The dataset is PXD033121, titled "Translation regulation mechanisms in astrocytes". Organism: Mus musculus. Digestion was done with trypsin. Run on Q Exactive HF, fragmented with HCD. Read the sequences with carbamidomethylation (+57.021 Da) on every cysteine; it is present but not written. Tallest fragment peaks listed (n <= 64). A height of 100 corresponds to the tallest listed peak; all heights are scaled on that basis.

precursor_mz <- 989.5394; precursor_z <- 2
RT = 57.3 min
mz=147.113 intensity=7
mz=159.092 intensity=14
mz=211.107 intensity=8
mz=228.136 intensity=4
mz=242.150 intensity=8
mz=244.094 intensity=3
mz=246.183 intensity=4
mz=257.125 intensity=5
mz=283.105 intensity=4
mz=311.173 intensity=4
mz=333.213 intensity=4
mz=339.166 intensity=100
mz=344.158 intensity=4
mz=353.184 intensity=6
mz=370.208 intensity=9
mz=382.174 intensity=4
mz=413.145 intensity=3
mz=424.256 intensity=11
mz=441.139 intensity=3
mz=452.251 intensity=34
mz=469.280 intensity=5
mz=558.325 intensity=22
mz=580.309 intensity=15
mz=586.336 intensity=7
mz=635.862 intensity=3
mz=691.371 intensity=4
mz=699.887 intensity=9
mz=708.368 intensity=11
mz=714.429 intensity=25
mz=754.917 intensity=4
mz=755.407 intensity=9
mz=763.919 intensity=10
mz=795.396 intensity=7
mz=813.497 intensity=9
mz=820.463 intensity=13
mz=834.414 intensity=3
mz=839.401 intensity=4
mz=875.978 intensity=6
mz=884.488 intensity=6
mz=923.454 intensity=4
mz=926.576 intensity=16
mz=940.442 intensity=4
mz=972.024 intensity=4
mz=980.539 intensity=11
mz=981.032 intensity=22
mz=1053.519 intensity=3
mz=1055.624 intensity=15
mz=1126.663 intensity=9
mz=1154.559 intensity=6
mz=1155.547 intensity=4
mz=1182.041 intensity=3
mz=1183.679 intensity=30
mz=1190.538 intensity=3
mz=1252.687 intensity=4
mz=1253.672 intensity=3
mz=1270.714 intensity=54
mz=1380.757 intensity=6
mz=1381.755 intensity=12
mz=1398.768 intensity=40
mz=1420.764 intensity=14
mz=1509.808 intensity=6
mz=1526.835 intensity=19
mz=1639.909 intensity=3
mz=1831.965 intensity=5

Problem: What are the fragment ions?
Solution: 147.113 = y_1, 246.183 = y_2, 333.213 = y_3, 558.325 = y_6, 714.429 = y_7, 813.497 = y_8, 926.576 = y_9, 1055.624 = y_10, 1126.663 = y_11, 1183.679 = y_12, 1270.714 = y_13, 635.862 = y_13(2+), 1398.768 = y_14, 699.887 = y_14(2+), 1526.835 = y_15, 763.919 = y_15(2+), 1639.909 = y_16, 820.463 = y_16(2+), 884.488 = y_17(2+), 211.107 = b_2, 339.166 = b_3, 452.251 = b_4, 580.309 = b_5, 708.368 = b_6, 795.396 = b_7, 923.454 = b_9, 1420.764 = b_13, 1831.965 = b_18, 1252.687 = y_13-H2O, 1253.672 = y_13-NH3, 1380.757 = y_14-H2O, 1381.755 = y_14-NH3, 691.371 = y_14-NH3(2+), 1509.808 = y_15-NH3, 754.917 = y_15-H2O(2+), 755.407 = y_15-NH3(2+), 875.978 = y_17-NH3(2+), 834.414 = b_8-H2O, 311.173 = a_3, 424.256 = a_4, 980.539 = p-H2O(2+), 981.032 = p-NH3(2+), 228.136 = VQ internal, 242.150 = QL internal, 257.125 = QQ internal, 344.158 = QQS internal, 370.208 = QLQ internal, 469.280 = VQLQ internal

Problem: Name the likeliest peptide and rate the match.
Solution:
#1 (-17.03)-QVQLQQSGAELVRPGASVK (99%)

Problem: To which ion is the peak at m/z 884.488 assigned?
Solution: m/z 884.488 represents y_17(2+), namely the last 17 residues (QLQQSGAELVRPGASVK), charge 2+.